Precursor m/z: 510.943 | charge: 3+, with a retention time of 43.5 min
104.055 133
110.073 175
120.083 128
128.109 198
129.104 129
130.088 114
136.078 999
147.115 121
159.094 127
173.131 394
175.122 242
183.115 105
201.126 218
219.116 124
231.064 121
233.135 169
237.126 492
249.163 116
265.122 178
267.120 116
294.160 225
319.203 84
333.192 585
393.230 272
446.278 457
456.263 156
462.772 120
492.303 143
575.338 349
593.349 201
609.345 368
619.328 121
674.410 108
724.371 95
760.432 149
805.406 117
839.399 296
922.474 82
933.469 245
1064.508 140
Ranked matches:
  GVHVVTVN(deam)DYLSAR	very strong, 99%
PTMs: deamidation on N8
Chemical formula: C67H107N19O22
Bond coverage: 10 of 13
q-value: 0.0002
Observed mass: 1529.807 Da
Order not fixed by the main ion series: G1-H3, S12-A13
Identified fragments: {"110.073": "Imm-H", "129.104": "a2+", "136.078": "Imm-Y", "173.131": "VT-CO internal", "175.122": "y1+", "183.115": "VT-H2O internal", "201.126": "VT internal", "231.064": "N(deam)D internal", "294.160": "b3+", "333.192": "y3+", "393.230": "b4+", "446.278": "y4+", "492.303": "b5+", "575.338": "b6-H2O+", "593.349": "b6+", "609.345": "y5+", "619.328": "y11++", "674.410": "b7-H2O+", "724.371": "y6+", "839.399": "y7+", "922.474": "b9+"}

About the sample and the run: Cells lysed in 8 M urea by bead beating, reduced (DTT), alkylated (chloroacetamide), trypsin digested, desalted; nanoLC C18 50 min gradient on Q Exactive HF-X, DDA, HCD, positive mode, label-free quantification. Experimental condition: material: bacterial cells; medium: meat simulation medium; time: exponential growth phase. Proteins were proteolysed with trypsin. Instrument and fragmentation method: Q Exactive HF-X, HCD.